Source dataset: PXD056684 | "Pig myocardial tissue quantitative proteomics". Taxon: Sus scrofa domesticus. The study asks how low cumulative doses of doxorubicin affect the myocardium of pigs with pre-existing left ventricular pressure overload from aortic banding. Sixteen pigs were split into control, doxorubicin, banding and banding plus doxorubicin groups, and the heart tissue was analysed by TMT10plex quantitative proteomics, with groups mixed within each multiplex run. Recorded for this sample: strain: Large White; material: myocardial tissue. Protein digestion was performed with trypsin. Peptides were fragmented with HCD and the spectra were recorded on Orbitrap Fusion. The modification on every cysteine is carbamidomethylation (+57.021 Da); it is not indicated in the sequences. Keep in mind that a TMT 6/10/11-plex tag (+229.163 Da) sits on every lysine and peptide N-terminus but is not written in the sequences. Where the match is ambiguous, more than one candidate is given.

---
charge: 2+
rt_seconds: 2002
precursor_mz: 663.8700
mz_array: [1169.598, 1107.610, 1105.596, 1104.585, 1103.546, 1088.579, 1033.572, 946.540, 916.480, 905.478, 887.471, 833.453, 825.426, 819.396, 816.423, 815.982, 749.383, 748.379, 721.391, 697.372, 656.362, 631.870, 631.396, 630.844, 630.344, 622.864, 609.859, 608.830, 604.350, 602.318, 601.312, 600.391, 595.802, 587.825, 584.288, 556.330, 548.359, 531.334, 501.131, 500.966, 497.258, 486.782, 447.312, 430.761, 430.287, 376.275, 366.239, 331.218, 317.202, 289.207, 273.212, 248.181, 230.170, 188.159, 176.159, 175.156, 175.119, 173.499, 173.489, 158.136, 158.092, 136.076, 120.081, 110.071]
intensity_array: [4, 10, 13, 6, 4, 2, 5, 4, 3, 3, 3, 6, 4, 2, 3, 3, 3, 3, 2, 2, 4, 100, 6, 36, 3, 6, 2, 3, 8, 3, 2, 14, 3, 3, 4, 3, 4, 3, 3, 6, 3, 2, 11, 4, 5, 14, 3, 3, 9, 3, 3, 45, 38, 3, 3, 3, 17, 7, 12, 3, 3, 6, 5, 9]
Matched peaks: 376.275 -> y1, 447.312 -> y2, 548.359 -> y3, 317.202 -> b1, 430.287 -> b2, 531.334 -> y3-NH3, 631.396 -> y4-CH4SO, 833.453 -> y6-CH4SO, 946.540 -> y7-CH4SO, 497.258 -> y7-NH3(2+), 887.471 -> b7-CH4SO, 289.207 -> a1, 631.870 -> precursor-CH4SO(2+), 230.170 -> whole tag
Matches: {"SLSDM[+15.9949]TAK": "highly likely, 90%"}
Mass error: -0.9 ppm | Intensity explained: 40% | Bonds covered: 5 of 7 | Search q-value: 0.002 | Stretches of unproven order: S3-M5